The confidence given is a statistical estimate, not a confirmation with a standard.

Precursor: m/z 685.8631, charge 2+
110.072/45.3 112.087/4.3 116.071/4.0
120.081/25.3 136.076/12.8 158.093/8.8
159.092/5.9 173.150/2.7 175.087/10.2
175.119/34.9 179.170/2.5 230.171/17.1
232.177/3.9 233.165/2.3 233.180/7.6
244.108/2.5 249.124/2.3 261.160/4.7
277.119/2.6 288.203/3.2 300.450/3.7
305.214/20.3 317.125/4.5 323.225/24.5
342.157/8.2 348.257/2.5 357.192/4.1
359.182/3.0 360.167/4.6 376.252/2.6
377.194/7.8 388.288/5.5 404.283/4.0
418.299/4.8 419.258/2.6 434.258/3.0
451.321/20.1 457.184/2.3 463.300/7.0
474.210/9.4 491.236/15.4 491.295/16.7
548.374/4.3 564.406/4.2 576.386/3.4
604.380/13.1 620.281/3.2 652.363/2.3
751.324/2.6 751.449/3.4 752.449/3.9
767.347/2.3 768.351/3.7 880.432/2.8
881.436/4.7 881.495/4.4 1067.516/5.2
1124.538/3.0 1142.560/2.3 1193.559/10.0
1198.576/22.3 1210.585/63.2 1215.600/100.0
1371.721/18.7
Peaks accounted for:
ion	m/z
y1	175.119
imm. F	120.081
intact tag	305.214
b1	491.295
y3	491.236
b2	604.380
y3-NH3	474.210
y1-NH3	158.093
y2	377.194
a1	463.300
imm. W	159.092
y2-NH3	360.167
imm. R-NH3	112.087
a2	576.386
b3	751.449
y4	620.281
y2-H2O	359.182
y6	880.432
y5	767.347
Likeliest peptide: (tmtpro)-WIFENW(ox)R [probable]
Formula: C60[13C]7H92N14[15N]2O15 | Theoretical neutral mass: 1369.7104 Da | Precursor mass error: +0.9 ppm | Bond coverage: 6 of 6 | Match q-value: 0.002 | Protein match: Xin actin-binding repeat-containing protein 1 (XIRP1, Q702N8) | Precursor neutral mass: 1369.712 Da | Order not shown by the fragments: none

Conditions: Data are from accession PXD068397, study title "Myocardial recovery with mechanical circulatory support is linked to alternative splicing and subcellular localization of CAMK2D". The sample was taken from Homo sapiens. enzyme=trypsin. The mass spectrometer used for acquisition was Q Exactive HF-X. Fragment m/z values are singly charged equivalents where a charge could be assigned, and as recorded otherwise.